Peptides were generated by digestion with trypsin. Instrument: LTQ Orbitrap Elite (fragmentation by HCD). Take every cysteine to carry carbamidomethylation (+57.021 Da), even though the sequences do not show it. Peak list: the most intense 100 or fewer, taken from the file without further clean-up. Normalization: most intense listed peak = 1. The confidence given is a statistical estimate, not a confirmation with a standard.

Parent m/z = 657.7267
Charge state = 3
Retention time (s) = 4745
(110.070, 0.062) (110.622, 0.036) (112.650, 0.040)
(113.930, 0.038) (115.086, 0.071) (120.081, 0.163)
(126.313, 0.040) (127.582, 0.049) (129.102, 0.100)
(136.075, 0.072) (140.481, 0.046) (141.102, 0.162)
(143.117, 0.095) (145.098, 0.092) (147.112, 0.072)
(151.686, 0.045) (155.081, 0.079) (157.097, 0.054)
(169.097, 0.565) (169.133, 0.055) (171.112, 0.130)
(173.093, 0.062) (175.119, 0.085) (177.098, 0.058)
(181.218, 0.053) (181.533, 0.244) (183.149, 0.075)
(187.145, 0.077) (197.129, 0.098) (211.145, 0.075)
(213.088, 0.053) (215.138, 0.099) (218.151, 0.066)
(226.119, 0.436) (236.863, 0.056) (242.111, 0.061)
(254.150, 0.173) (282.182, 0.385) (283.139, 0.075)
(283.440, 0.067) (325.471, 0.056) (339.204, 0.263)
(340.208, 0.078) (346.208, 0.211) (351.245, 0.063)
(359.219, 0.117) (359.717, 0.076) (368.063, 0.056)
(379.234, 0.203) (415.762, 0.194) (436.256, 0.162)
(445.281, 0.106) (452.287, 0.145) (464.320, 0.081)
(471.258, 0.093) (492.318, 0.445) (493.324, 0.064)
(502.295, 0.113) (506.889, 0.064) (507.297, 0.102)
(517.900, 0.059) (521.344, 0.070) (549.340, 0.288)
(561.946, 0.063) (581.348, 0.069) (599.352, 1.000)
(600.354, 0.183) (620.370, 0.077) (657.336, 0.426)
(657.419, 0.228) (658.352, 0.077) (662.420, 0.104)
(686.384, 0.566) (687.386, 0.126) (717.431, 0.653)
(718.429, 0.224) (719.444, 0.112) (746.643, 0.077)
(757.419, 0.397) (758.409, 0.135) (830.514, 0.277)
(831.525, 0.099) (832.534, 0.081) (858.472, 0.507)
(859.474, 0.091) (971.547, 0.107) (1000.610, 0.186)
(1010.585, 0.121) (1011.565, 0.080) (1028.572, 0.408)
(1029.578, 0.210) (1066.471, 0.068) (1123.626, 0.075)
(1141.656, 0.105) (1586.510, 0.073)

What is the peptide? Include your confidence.
PAIPLPQILGLTASPGVGAAK 99%

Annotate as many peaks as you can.
129.10 (y1-H2O); 141.10 (a2); 143.12 (int LG-CO); 145.10 (y3++); 147.11 (y1); 155.08 (int PG); 157.10 (int GV); 169.10 (b2); 171.11 (int LG); 173.09 (int TA); 183.15 (int IP-CO); 187.15 (int LT-CO); 197.13 (int LT-H2O); 211.15 (int IP); 215.14 (int LT); 218.15 (y2); 226.12 (int PQ); 242.11 (int SPG); 254.15 (int PGV); 282.18 (b3); 339.20 (int LPQ); 340.21 (int LPQ isotope); 346.21 (y4); 379.23 (b4); 436.26 (int PLPQ); 445.28 (y5); 452.29 (int LPQI); 464.32 (a5); 492.32 (b5); 493.32 (b5 isotope); 502.30 (y6); 549.34 (int PLPQI); 599.35 (y7); 600.35 (y7 isotope); 662.42 (int PLPQIL); 686.38 (y8); 687.39 (y8 isotope); 717.43 (b7); 718.43 (b7 isotope); 757.42 (y9); 830.51 (b8); 858.47 (y10); 859.47 (y10 isotope); 971.55 (y11); 1000.61 (b10); 1028.57 (y12); 1029.58 (y12 isotope); 1141.66 (y13)

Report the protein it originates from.
Interferon-induced helicase C domain-containing protein 1 (Ifih1, Q8R5F7), residues 478 to 498.

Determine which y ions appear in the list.
y1, y2, y3, y4, y5, y6, y7, y8, y9, y10, y11, y12 and y13.

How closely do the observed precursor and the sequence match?
+0.9 ppm, based on a calculated m/z of 657.7261.

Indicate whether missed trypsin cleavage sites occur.
None present.